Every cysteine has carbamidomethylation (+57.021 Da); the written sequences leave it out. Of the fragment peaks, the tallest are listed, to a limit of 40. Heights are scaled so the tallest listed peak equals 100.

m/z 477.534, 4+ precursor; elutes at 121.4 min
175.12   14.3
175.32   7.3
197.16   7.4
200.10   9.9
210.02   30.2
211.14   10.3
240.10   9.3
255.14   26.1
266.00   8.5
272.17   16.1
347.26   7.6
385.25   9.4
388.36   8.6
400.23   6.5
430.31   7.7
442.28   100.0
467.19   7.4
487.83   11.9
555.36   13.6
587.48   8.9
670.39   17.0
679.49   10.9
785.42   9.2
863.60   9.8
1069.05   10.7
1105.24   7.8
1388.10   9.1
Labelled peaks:
- y(1), 175.12
- y(2), 272.17
- y(3), 385.25
- y(4), 442.28
- y(5), 555.36
- y(6), 670.39
- y(7), 785.42
- b(6), 679.49
- b(8), 863.60
- y(2)-17, 255.14
- b(9)-17^2, 487.83
- int(AQ), 200.10
- int(IP), 211.14
Possible sequences: {"KKIPLVLAQMDDLGIPR": "very high, 99%"}
Calculated mass: 1906.1074 Da | Explained intensity: 65% | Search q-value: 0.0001 | Observed mass: 1906.107 Da | Stretches of unproven order: K1-V6, L7-A8, Q9-M10

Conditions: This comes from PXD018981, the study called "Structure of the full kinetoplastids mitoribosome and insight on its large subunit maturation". Species in the dataset: Leishmania tarentolae and Trypanosoma cruzi cruzi. Proteins were digested with trypsin. Measurements were performed with Q Exactive as the instrument.